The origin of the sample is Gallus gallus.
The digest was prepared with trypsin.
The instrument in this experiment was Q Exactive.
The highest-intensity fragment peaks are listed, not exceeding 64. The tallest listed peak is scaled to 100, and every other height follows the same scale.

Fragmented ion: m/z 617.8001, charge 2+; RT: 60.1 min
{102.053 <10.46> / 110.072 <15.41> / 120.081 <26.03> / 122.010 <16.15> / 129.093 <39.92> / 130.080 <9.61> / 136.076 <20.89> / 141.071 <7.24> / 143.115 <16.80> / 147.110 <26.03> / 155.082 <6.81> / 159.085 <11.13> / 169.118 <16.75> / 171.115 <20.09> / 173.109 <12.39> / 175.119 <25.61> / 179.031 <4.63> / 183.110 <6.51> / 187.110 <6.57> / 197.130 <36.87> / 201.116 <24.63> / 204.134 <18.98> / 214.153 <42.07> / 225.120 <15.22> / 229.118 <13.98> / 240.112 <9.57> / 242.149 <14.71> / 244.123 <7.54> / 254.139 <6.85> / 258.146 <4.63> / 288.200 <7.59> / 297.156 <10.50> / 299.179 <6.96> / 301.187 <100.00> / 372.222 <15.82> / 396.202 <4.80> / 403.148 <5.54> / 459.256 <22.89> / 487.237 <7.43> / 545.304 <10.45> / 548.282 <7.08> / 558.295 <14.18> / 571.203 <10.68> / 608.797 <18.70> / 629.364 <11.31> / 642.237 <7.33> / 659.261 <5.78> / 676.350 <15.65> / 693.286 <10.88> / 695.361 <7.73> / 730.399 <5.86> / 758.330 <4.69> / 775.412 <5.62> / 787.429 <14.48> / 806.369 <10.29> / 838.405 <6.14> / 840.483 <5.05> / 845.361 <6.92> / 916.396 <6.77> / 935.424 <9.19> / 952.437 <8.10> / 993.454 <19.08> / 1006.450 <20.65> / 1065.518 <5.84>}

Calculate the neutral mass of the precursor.
By the relation M = (m/z − 1.00728) × 2, M is 1233.586 Da.

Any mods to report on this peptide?
Yes, report methylthio (MMTS) blocking on C4.

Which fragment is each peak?
301.187,y3
214.153,a2
147.110,y1
459.256,y5
993.454,y11
204.134,y2
608.797,parent-H2O^2
372.222,y4
225.120,b2-NH3
242.149,b2
787.429,y9
629.364,y7
845.361,b9-H2O
916.396,b10-H2O
187.110,y2-NH3
730.399,y8
659.261,b7-H2O
758.330,b8-H2O
258.146,internal-AVS

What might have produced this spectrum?
QLGC(mmts)GTAVSAPGK
P(correct): 99%
Alternatives: none

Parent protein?
Soluble scavenger receptor cysteine-rich domain-containing protein SSC5D (LOC426820, A0A8V0XE16), residues 1632 to 1644.

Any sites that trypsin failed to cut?
Missed sites: 0.

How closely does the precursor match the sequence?
The m/z calculates to 617.7996, so the error is +0.9 ppm.